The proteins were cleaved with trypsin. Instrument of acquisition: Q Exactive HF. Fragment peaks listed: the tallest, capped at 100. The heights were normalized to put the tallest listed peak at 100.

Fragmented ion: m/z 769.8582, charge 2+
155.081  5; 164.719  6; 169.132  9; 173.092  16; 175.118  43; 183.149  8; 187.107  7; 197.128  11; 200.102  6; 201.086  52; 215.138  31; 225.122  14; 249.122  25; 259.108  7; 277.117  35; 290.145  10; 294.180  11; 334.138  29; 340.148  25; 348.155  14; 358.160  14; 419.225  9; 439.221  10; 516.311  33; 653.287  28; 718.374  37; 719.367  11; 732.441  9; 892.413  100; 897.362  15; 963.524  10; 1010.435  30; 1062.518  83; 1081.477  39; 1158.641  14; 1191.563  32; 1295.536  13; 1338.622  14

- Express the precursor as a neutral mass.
  It is 1537.702 Da, since (m/z − 1.00728) × 2 gives that value.

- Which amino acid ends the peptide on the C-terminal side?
  That is arginine (R).

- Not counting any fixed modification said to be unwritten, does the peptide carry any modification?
  Yes. Modification list: propionamide on C7.

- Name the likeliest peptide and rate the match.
  AEFEGLC[+71.0371]SDLIDR
Confidence: fairly high, 90%

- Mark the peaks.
  892.413,y7
1062.518,y9
201.086,b2
175.118,y1
718.374,y6
277.117,int EF
516.311,y4
1191.563,y10
334.138,int FEG
249.122,int EF-CO
173.092,a2
1338.622,y11
348.155,b3
290.145,y2
259.108,int EF-H2O

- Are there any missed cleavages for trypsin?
  The peptide contains none.

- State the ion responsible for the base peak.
  The peak at m/z 892.413 is assigned to y7, which represents the last 7 residues (CSDLIDR), charge 1+.

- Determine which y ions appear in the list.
  y1, y2, y4, y6, y7, y9, y10 and y11.

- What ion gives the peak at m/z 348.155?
  The peak at m/z 348.155 is assigned to b3, which represents the first 3 residues (AEF), charge 1+.